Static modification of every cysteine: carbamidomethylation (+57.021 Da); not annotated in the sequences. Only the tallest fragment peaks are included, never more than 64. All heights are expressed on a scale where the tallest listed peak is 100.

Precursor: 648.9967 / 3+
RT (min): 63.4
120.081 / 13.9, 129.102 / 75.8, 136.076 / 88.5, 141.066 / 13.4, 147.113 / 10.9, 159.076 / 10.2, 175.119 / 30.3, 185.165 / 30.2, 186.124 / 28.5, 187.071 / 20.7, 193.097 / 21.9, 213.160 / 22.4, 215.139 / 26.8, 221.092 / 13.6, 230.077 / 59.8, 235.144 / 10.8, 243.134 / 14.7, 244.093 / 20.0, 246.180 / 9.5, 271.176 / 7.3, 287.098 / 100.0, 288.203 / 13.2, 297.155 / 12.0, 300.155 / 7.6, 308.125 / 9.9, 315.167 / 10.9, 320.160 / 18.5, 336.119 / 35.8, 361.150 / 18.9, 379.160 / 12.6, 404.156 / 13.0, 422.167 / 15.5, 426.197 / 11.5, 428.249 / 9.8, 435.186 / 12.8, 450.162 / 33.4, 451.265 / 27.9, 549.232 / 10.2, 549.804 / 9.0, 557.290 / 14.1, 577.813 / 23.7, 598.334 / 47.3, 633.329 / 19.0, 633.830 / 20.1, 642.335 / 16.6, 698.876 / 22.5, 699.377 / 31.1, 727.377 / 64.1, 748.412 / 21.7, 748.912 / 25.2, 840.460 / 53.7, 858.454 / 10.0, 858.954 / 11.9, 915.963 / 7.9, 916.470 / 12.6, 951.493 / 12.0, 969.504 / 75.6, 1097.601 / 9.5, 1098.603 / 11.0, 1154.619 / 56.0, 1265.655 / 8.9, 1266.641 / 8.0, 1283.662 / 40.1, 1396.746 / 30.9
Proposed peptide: [+43.0058]-ADGYVLEGKELEFYLR
Reliability: 99%
Precursor error: +2.8 ppm
Intensity explained: 85%
Backbone bonds with an ion: 15 of 15
Protein: Small ribosomal subunit protein eS8 (RPS8, P62241)
Location: 185-200
Observed mass: 1943.968 Da
Assigned peaks: {"imm F": 120.081, "imm Y": 136.076, "int. EG-CO": 159.076, "y1": 175.119, "int. VL-CO": 185.165, "int. GK": 186.124, "int. EG": 187.071, "int. GY-CO": 193.097, "int. VL": 213.160, "int. LE-CO": 215.139, "int. GY": 221.092, "b2": 230.077, "int. LE": 243.134, "y2-NH3": 271.176, "b3": 287.098, "y2": 288.203, "int. EGK-H2O": 297.155, "int. LEG": 300.155, "int. EGK": 315.167, "int. GYV": 320.160, "int. DGY": 336.119, "a4": 422.167, "int. LEGK": 428.249, "int. DGYV": 435.186, "b4": 450.162, "y3": 451.265, "b5": 549.232, "y9(2+)": 577.813, "y4": 598.334, "y10-H2O(2+)": 633.329, "y10-H2O(2+) isotope": 633.830, "y10(2+)": 642.335, "y11(2+)": 698.876, "y11(2+) isotope": 699.377, "y5": 727.377, "y12(2+)": 748.412, "y12(2+) isotope": 748.912, "y6": 840.460, "y14(2+)": 858.454, "y14(2+) isotope": 858.954, "y15(2+)": 915.963, "y15(2+) isotope": 916.470, "y7-H2O": 951.493, "y7": 969.504, "y8": 1097.601, "y8 isotope": 1098.603, "y9": 1154.619, "y10-H2O": 1265.655, "y10-NH3": 1266.641, "y10": 1283.662, "y11": 1396.746}

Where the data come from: The analysed material came from Homo sapiens. The sample was digested using trypsin. Fragmentation was carried out by HCD.